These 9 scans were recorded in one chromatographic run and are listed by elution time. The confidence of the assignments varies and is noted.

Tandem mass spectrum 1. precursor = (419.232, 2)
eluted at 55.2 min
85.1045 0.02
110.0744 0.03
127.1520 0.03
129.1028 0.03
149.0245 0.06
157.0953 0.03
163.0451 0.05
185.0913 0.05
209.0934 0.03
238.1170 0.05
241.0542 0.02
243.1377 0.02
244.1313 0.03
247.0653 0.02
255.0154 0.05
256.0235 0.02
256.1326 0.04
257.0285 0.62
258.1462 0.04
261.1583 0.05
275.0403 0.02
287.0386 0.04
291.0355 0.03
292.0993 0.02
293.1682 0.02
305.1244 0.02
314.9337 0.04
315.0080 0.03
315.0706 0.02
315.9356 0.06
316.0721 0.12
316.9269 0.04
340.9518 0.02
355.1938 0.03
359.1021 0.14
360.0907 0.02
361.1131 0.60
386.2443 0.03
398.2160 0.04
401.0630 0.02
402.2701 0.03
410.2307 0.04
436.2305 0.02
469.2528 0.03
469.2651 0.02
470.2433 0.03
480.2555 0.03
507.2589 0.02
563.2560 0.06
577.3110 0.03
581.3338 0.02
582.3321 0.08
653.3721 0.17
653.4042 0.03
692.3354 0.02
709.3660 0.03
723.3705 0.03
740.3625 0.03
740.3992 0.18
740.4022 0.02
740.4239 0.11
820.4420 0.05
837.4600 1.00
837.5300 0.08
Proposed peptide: PSALAHNK, probability 90%
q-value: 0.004
Marked peaks: 261.16 y2 | 398.22 y3 | 469.25 y4 | 582.33 y5 | 653.37 y6 | 740.40 y7 | 185.09 b2 | 256.13 b3 | 577.31 b6 | 129.10 y1-H2O | 244.13 y2-NH3 | 723.37 y7-NH3 | 238.12 b3-H2O | 157.10 a2 | 410.23 p-H2O²⁺ | 837.46 p

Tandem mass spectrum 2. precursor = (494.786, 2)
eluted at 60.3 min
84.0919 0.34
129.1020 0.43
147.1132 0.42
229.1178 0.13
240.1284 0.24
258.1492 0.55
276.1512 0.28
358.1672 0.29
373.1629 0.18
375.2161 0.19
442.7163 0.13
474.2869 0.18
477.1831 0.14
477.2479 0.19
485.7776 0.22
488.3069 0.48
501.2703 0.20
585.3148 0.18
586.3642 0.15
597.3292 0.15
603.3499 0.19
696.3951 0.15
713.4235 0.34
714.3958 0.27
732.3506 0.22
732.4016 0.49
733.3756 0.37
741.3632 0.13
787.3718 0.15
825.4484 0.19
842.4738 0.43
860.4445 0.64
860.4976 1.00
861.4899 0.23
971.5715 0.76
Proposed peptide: DLK[Carbamidomethyl]SVLEK, probability 40%; or anything else, probability 60%
Marked peaks: 147.11 y1 | 276.15 y2 | 488.31 y4 | 229.12 b2 | 501.27 b4 | 713.42 b6 | 842.47 b7 | 129.10 y1-H2O | 258.15 y2-H2O | 696.40 b6-NH3 | 825.45 b7-NH3 | 485.78 p-H2O²⁺

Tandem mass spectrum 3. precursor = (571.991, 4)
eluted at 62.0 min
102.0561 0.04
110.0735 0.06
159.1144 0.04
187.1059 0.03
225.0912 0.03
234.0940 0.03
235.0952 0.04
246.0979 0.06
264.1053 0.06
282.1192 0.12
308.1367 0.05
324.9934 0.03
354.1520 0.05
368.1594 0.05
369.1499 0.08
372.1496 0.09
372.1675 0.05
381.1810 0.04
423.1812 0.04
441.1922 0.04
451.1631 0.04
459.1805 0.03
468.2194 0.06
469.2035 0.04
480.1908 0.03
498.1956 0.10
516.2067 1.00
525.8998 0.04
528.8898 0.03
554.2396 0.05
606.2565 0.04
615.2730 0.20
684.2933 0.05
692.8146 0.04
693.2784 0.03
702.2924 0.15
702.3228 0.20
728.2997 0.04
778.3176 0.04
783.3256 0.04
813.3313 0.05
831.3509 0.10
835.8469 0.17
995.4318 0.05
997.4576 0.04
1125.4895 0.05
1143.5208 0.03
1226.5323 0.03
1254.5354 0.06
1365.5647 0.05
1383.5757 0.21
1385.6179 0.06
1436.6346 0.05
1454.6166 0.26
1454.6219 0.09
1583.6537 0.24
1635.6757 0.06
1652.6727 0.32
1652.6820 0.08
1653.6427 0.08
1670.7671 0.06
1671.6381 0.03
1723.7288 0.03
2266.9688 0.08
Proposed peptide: TEHTHSHH[Carbamidomethyl]TEEAESVGSHSE, probability 50%; or TEHTHSH[Carbamidomethyl]HTEEAESVGSHSE, probability 15%; or TEHTH[Carbamidomethyl]SHHTEEAESVGSHSE, probability 5%; or anything else, probability 30%
The doubt is over which residue is modified.
Marked peaks under the best match: 235.10 y2 | 372.15 y3 | 459.18 y4 | 516.21 y5 | 615.27 y6 | 308.14 y6²⁺ | 702.29 y7 | 831.35 y8 | 728.30 y13²⁺ | 368.16 b3 | 469.20 b4 | 606.26 b5 | 1125.49 b9 | 1254.54 b10 | 1383.58 b11 | 1454.62 b12 | 1583.65 b13 | 835.85 b14²⁺ | 684.29 b18³⁺ | 498.20 y5-H2O | 813.33 y8-H2O | 554.24 b9-H2O²⁺ | 1365.56 b11-H2O | 783.33 b13-H2O²⁺ | 1652.67 b14-H2O | 1226.53 a10 | 282.12 internal GSH | 369.15 internal GSHS | 102.06 immonium E | 110.07 immonium H

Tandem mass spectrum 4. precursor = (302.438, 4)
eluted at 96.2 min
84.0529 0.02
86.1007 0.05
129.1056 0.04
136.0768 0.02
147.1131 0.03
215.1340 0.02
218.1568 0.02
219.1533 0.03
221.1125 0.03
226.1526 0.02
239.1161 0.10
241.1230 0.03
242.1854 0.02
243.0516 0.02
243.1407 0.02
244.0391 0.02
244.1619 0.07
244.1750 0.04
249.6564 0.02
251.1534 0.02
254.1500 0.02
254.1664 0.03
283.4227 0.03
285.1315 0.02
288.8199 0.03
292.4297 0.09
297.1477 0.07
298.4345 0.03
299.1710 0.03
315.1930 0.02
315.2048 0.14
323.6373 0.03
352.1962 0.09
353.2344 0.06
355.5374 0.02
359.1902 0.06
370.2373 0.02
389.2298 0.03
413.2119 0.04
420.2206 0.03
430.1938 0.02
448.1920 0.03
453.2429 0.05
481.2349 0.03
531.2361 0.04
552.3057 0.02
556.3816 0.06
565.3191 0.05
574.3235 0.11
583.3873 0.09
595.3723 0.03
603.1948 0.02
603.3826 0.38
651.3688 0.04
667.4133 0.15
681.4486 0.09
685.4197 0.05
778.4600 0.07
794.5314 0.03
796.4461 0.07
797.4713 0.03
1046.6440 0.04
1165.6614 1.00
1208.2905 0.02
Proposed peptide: VAQNIVH[Carbamidomethyl]KLK, probability 25%; or VAQNIVHK[Carbamidomethyl]LK, probability 10%; or anything else, probability 65%
The doubt is over which residue is modified.
Marked peaks under the best match: 147.11 y1 | 681.45 y5 | 794.53 y6 | 299.17 b3 | 413.21 b4 | 242.19 y2-H2O

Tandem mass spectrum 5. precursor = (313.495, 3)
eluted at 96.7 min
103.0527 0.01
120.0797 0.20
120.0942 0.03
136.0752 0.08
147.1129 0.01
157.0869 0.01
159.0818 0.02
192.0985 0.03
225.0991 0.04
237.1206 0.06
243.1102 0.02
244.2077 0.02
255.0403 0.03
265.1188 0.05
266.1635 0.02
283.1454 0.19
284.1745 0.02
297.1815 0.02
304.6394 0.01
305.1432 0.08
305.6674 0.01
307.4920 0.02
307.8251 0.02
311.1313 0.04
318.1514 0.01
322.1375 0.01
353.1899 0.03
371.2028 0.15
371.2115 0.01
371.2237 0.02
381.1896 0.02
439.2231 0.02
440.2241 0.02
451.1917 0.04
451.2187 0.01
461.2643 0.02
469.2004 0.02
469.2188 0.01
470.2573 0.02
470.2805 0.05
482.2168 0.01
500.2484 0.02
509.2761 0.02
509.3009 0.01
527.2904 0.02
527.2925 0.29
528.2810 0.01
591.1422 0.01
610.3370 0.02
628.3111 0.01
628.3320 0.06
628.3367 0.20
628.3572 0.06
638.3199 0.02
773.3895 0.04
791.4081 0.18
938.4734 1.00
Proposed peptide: FYTGVSHK, probability 99%
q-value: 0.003
Marked peaks: 147.11 y1 | 284.17 y2 | 371.20 y3 | 470.28 y4 | 527.29 y5 | 628.34 y6 | 791.41 y7 | 469.20 b4 | 266.16 y2-H2O | 353.19 y3-H2O | 509.28 y5-H2O | 610.34 y6-H2O | 305.67 y6-H2O²⁺ | 773.39 y7-H2O | 451.19 b4-H2O | 283.15 a2 | 307.49 p-H2O³⁺ | 307.83 p-NH3³⁺ | 938.47 p | 225.10 internal SH | 265.12 internal YT | 322.14 internal YTG | 381.19 internal GVSH | 120.08 immonium F | 136.08 immonium Y

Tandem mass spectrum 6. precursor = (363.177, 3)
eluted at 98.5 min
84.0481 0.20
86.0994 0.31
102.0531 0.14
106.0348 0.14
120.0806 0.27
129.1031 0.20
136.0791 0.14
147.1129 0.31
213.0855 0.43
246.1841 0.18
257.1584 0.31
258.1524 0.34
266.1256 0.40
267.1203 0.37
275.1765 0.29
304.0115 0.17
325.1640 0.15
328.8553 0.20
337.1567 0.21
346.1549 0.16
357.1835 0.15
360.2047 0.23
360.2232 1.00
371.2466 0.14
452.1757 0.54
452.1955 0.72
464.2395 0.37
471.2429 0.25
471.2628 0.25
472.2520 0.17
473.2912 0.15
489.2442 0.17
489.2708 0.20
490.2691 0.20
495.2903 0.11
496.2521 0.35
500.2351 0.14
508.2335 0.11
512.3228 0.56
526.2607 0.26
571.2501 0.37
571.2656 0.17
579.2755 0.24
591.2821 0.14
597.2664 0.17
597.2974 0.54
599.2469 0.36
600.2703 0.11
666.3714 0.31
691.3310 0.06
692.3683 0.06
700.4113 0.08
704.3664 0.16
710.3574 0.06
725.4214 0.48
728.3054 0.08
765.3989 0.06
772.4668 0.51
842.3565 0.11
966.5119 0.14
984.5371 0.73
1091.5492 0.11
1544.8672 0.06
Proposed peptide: [Carbamidomethyl]-AHADFENVK, probability 40%; or AH[Carbamidomethyl]ADFENVK, probability 30%; or anything else, probability 30%
The doubt is over which residue is modified.
Marked peaks under the best match: 147.11 y1 | 246.18 y2 | 360.22 y3 | 489.27 y4 | 266.13 b2 | 337.16 b3 | 452.20 b4 | 599.25 b5 | 728.31 b6 | 842.36 b7 | 129.10 y1-H2O | 471.26 y4-H2O | 472.25 y4-NH3 | 571.27 a5 | 120.08 immonium F

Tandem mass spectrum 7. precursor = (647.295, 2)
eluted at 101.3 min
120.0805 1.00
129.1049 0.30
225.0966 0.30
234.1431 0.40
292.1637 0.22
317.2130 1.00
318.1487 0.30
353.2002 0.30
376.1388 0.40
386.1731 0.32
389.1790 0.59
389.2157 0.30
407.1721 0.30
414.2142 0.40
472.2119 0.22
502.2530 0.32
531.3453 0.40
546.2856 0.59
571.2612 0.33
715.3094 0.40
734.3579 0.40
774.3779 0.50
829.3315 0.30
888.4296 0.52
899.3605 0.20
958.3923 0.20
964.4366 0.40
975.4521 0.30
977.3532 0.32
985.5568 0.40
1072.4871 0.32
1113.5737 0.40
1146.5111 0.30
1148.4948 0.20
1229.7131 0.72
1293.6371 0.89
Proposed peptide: FGNSNNNNN[Deamidated]GLK, probability 95%
Marked peaks: 317.21 y3 | 546.29 y5 | 774.38 y7 | 888.43 y8 | 975.45 y9 | 1146.51 y11 | 977.35 b9 | 120.08 immonium F

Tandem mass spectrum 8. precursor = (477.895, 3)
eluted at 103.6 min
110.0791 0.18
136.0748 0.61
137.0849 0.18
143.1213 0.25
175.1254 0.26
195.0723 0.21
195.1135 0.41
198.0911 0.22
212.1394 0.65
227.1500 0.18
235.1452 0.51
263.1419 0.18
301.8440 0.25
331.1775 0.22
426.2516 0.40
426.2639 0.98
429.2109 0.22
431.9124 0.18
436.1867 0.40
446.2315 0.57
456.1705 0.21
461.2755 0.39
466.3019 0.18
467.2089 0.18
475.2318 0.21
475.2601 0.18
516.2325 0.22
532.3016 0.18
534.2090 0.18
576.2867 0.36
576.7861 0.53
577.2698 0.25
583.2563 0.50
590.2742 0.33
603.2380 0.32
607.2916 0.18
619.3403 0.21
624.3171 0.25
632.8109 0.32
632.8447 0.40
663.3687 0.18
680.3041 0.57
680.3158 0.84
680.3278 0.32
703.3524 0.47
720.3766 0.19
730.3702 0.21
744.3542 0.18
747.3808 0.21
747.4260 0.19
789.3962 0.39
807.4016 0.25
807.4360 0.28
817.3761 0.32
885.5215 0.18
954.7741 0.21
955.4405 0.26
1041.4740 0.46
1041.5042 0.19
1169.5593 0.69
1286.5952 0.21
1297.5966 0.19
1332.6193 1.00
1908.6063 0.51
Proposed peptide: VYQSHNIDYHR, probability 98%
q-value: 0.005
Marked peaks: 590.27 y4 | 703.35 y5 | 1041.47 y8 | 1169.56 y9 | 1332.62 y10 | 263.14 b2 | 576.29 y9-H2O²⁺ | 235.15 a2 | 136.07 immonium Y

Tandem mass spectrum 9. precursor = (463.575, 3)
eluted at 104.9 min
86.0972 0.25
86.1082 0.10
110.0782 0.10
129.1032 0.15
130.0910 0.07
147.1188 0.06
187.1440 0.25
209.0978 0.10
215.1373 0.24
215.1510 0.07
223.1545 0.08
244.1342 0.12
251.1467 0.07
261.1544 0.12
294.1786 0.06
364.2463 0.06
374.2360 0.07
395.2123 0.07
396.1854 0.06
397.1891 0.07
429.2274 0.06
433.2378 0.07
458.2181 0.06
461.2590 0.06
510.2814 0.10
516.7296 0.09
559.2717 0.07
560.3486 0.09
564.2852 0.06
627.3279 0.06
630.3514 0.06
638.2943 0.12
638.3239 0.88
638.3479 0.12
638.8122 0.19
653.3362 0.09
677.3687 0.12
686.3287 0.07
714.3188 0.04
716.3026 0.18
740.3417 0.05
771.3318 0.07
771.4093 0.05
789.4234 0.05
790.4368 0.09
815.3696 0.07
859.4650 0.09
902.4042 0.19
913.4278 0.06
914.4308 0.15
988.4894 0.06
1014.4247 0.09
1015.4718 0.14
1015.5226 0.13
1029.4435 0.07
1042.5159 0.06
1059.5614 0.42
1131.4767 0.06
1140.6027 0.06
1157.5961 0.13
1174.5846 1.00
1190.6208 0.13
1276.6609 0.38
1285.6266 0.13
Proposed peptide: ITN[Deamidated]NRNDVSINK, probability 65%; or ITNN[Deamidated]RNDVSINK, probability 20%; or ITNNRN[Deamidated]DVSINK, probability 10%
The doubt is over which residue is modified.
Marked peaks under the best match: 261.15 y2 | 374.24 y3 | 560.35 y5 | 789.42 y7 | 395.21 y7²⁺ | 1059.56 y9 | 1174.58 y10 | 638.32 y11²⁺ | 215.14 b2 | 1015.47 b9 | 129.10 y1-H2O | 771.41 y7-H2O | 1042.52 y9-NH3 | 187.14 a2 | 86.10 immonium L/I

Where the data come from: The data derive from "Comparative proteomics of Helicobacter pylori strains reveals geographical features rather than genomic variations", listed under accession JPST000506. Conditions of this sample: organism: Helicobacter pylori. Proteins were cut into peptides with trypsin.